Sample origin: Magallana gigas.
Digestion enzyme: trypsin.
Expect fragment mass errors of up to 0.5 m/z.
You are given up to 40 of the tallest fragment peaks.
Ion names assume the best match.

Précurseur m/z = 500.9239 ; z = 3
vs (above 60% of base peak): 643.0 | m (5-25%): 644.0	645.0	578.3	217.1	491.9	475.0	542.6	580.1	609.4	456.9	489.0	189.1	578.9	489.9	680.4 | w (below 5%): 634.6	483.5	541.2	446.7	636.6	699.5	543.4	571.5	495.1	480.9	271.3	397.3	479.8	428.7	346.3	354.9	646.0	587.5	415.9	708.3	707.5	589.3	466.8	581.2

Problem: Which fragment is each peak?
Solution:
189.1 a2
217.1 b2
397.3 y7^2+
578.3 y10^2+
609.4 y5
643.0 y11^2+
680.4 y6
707.5 y12^2+
708.3 b6

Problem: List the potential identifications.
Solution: SEEAYKLAYDIAK 99%

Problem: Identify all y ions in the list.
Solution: y5, y6, y7, y10, y11 and y12.

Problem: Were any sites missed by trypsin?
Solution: 1 left uncut: after K6.

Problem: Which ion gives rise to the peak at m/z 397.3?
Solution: m/z 397.3 represents y7^2+, namely the last 7 residues (LAYDIAK), charge 2+.